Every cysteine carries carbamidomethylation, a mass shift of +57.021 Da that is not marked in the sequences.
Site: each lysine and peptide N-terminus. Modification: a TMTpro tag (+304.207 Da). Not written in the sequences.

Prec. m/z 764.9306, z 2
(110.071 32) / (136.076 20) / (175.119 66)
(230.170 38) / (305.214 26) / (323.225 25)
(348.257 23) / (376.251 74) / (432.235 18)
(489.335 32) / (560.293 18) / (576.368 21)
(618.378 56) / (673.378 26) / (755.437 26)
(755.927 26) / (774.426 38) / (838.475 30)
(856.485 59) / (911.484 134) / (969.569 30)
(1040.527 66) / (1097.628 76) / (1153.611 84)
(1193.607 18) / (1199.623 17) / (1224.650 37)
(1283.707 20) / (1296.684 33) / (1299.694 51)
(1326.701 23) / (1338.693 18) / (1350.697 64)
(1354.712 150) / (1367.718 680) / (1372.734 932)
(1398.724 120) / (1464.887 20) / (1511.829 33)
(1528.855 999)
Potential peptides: {"AIEHTLQWAR": 0.99}
Mods: only the fixed ones | Molecular formula: C63[13C]7H110N18[15N]2O18 | Cleavages seen: 9 of 9 | Measured neutral mass: 1527.847 Da | Termini: one end was not made by the enzyme
Identified fragments: 110.071 is Imm-H; 175.119 is y1; 305.214 is whole tag; 348.257 is a1; 376.251 is b1; 432.235 is y3; 489.335 is b2; 560.293 is y4; 618.378 is b3; 673.378 is y5; 755.437 is b4; 755.927 is precursor-18^2; 774.426 is y6; 838.475 is b5-18; 856.485 is b5; 911.484 is y7; 969.569 is b6; 1040.527 is y8; 1097.628 is b7; 1153.611 is y9; 1283.707 is b8; 1528.855 is precursor

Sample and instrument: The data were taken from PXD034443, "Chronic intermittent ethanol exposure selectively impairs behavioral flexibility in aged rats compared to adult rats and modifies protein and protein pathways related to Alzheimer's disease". Sampled organism(s): Rattus norvegicus. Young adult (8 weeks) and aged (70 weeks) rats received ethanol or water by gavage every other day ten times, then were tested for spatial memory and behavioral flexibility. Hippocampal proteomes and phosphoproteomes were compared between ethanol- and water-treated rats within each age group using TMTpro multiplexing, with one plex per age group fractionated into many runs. Sample details: material: hippocampus; time: young adult (8 weeks old at start); tmt mix: ethanol gavage and water gavage rats; fraction: 6. Protease for the digest: trypsin. Instrument: Q Exactive HF.